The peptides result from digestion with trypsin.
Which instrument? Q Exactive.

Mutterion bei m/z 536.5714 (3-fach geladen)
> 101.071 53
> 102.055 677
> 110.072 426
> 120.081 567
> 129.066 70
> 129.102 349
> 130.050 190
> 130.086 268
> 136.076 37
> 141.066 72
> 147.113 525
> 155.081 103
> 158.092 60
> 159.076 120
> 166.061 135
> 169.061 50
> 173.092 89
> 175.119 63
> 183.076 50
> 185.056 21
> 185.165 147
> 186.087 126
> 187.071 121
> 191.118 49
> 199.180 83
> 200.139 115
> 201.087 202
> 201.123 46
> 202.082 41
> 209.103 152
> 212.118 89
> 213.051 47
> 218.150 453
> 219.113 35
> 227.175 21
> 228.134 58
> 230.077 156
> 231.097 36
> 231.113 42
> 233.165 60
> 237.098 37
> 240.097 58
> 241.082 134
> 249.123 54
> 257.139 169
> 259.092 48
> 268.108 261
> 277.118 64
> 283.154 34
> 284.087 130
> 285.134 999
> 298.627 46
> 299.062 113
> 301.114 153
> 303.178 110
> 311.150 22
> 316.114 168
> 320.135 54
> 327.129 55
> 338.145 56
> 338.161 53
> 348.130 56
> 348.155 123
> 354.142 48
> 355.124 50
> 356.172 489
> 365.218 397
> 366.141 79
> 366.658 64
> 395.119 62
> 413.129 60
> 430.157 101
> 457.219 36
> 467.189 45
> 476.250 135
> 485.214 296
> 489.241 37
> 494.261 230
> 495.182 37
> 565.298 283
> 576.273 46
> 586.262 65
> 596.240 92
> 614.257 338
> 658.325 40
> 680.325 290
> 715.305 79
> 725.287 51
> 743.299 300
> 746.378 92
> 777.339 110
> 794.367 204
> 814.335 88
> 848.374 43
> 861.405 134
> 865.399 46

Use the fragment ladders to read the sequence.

The precursor's neutral mass is 1606.692 Da, given m/z 536.5714 and charge 3+.

y series from the C-terminal end, starting value H2O + H+ (19.018):
y1 147.113: +128.095 = K
y2 218.150: +71.037 = A
y3 365.218: +147.068 = F
y4 494.261: +129.043 = E
y5 565.298: +71.037 = A
y6 680.325: +115.027 = D
y7 794.367: +114.042 = N
y8 865.399: +71.032 = A
From the last y ion up to MH+: 742.30 = residues left unassigned

b series, read from the N-terminus, starting from a proton (1.007):
b2 285.134: +284.127 = a gap that fits F + H (order open)
b3 356.172: +71.038 = A
b4 485.214: +129.042 = E
b5 614.257: +129.043 = E
b6 743.299: +129.042 = E
b7 814.335: +71.036 = A

Sequence with mass gaps: {284.127}AEEEANDAEFAK.

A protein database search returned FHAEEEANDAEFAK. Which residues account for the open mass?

- FH: calculated 284.127, observed 284.127
Whole peptide: calculated 1606.690 Da, measured 1606.692.

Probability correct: 99%
Assignments:
* 102.06 = imm(E)
* 110.07 = imm(H)
* 120.08 = imm(F)
* 129.10 = y(1)-H2O
* 130.09 = y(1)-NH3
* 147.11 = y(1)
* 158.09 = int AN-CO
* 159.08 = int DA-CO
* 173.09 = int AE-CO
* 183.08 = int AE-H2O
* 186.09 = int AN
* 187.07 = int DA
* 191.12 = int FA-CO
* 200.14 = y(2)-H2O
* 201.09 = int AE
* 201.12 = y(2)-NH3
* 202.08 = int ND-CO
* 209.10 = int HA
* 218.15 = y(2)
* 219.11 = int FA
* 230.08 = int ND
* 231.10 = int EE-CO
* 241.08 = int EE-H2O
* 249.12 = int EF-CO
* 257.14 = a(2)
* 259.09 = int EE
* 277.12 = int EF
* 283.15 = y(5)++
* 285.13 = b(2)
* 298.63 = b(5)-H2O++
* 301.11 = int AND
* 316.11 = int DAE
* 320.14 = int HAE-H2O
* 338.15 = int HAE
* 338.16 = b(3)-H2O
* 348.16 = int AEF
* 356.17 = b(3)
* 365.22 = y(3)
* 430.16 = int EAND
* 457.22 = a(4)
* 467.19 = int HAEE
* 476.25 = y(4)-H2O
* 485.21 = b(4)
* 494.26 = y(4)
* 565.30 = y(5)
* 586.26 = a(5)
* 614.26 = b(5)
* 680.33 = y(6)
* 715.31 = a(6)
* 725.29 = b(6)-H2O
* 743.30 = b(6)
* 777.34 = y(7)-NH3
* 794.37 = y(7)
* 814.34 = b(7)
* 848.37 = y(8)-NH3
* 865.40 = y(8)